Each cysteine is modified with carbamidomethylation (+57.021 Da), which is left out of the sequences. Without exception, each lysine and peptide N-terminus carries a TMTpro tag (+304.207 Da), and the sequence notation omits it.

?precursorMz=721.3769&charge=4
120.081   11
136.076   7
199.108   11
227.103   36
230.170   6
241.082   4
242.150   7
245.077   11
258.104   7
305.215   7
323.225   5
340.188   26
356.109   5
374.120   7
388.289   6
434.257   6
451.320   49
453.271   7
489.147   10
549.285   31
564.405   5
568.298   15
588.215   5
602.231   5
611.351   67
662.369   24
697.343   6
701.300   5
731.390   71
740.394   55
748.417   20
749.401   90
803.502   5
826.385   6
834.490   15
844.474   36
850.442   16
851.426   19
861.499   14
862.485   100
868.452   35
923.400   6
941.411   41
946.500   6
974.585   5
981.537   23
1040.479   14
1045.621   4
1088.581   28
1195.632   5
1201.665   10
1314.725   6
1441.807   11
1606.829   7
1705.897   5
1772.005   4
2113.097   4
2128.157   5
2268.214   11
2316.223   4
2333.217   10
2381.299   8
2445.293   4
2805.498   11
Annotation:
199.108,internal PE-CO
227.103,internal PE
242.150,internal LQ
245.077,internal DE
305.215,whole tag
340.188,internal LPE
356.109,internal DEE-H2O
374.120,internal DEE
434.257,b1
451.320,y1
453.271,internal LPEL
489.147,internal DEED
549.285,b2
568.298,internal PELLD
611.351,y2
662.369,b3
697.343,internal PELLDE
731.390,b4-H2O
740.394,y3
749.401,b4
834.490,a5
844.474,b5-H2O
850.442,y4-H2O
851.426,y4-NH3
862.485,b5
868.452,y4
981.537,y5
1088.581,b7
1195.632,y7
1201.665,b8
Putative IDs: {"EDLSLPELLDEEDVLQECK": "99%"}
Modified residues: only the fixed ones | Chemical formula: C112[13C]14H206N24[15N]4O45S | Calculated monoisotopic mass: 2881.4764 Da | Matched intensity: 75% | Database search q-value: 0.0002 | Protein match: Protein phosphatase 6, regulatory subunit 1 (Ppp6r1, A0ABK0LTU6) | Residues: 47-65 | Residues the ladder does not order: P6-E7, L9-E12, D13-V14

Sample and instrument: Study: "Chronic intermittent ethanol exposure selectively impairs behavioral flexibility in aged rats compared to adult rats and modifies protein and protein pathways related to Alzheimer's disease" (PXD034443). Sample: Rattus norvegicus. Sample conditions: material: hippocampus; time: young adult (8 weeks old at start); tmt mix: ethanol gavage and water gavage rats; fraction: 11. The protease here was trypsin. Recorded on Q Exactive HF.